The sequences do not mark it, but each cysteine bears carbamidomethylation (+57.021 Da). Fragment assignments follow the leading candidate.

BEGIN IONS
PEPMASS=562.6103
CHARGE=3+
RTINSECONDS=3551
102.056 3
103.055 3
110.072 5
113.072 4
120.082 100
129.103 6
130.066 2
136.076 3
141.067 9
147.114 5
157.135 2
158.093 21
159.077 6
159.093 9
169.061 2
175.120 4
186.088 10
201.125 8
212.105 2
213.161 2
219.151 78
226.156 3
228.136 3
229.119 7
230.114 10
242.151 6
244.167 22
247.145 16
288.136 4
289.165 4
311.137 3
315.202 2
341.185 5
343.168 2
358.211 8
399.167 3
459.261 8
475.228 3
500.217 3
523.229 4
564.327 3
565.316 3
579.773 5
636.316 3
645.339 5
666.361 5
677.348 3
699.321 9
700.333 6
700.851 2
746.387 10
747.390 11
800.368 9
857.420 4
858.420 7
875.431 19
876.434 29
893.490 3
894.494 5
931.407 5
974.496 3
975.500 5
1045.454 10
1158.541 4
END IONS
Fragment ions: 175.120 is y1, 289.165 is y2, 475.228 is y4, 699.321 is y6, 800.368 is y7, 931.407 is y8, 1045.454 is y9, 523.229 is y9^2, 1158.541 is y10, 579.773 is y10^2, 636.316 is y11^2, 186.088 is b2, 169.061 is b2-NH3, 158.093 is a2, 102.056 is Imm-E, 110.072 is Imm-H
Proposed peptide: NATGALLNMTHSGENR
Certainty: 0.99
Mass error: +8.3 ppm
Cleavages seen: 10 of 15
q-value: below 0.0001
Species: Candida albicans
Neutral mass: 1684.809 Da
Probably mixed in: FVETWTNPK (2+), giving 147.114 is y1, 244.167 is y2, 247.145 is b2, 358.211 is y3, 459.261 is y4, 645.339 is y5, 746.387 is y6, 875.431 is y7, 974.496 is y8

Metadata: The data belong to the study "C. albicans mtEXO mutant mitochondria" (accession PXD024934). organism=Candida albicans. Sample conditions: material: isolated mitochondria; extract: FASP trypsin digest. The peptides come from proteins digested with trypsin. The peptide ions were fragmented by HCD; the mass spectrometer was LTQ Orbitrap Elite.